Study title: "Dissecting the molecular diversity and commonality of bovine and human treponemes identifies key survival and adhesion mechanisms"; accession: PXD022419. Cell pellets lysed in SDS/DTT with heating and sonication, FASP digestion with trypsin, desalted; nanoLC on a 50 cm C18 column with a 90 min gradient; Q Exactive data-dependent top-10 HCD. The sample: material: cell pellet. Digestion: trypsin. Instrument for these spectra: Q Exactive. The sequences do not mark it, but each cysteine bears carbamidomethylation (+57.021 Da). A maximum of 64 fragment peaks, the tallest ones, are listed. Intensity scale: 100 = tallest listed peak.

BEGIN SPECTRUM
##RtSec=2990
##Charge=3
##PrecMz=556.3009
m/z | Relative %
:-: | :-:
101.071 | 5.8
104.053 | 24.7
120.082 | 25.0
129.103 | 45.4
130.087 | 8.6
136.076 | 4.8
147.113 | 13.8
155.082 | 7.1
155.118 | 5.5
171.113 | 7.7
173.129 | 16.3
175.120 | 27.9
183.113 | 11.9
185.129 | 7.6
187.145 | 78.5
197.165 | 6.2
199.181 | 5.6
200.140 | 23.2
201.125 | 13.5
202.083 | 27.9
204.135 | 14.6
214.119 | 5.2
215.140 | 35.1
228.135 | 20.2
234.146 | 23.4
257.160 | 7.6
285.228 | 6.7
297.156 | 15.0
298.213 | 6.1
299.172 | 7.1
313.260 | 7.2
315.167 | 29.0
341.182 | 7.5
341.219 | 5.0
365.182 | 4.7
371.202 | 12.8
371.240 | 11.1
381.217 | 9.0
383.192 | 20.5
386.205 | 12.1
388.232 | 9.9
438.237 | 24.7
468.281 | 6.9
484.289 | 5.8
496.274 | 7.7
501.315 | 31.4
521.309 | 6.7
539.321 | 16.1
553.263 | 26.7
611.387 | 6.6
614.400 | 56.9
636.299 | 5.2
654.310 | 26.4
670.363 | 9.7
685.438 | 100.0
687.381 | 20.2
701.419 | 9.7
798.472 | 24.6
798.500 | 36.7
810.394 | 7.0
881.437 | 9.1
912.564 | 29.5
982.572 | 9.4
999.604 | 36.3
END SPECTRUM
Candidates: {"KLLSNMVAGVTN[Deamidated]GFSK": "99%"}
Theoretical neutral mass: 1665.8760 Da
Share of listed intensity explained: 31%
Backbone bonds with an ion: 9 of 15
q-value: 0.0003
Protein match: Large ribosomal subunit protein uL6 (rplF, A0A0B7H039)
Residues: 70-85
Peak annotations:
immonium M	104.053
immonium F	120.082
y1-H2O	129.103
y1-NH3	130.087
y1	147.113
internal VAG	228.135
y2	234.146
internal LSN-H2O	297.156
internal LSN	315.167
y3	381.217
y4	438.237
b5-NH3	539.321
y5	553.263
y6-H2O	636.299
y6	654.310
b6-NH3	670.363
b6	687.381
y8	810.394
y9	881.437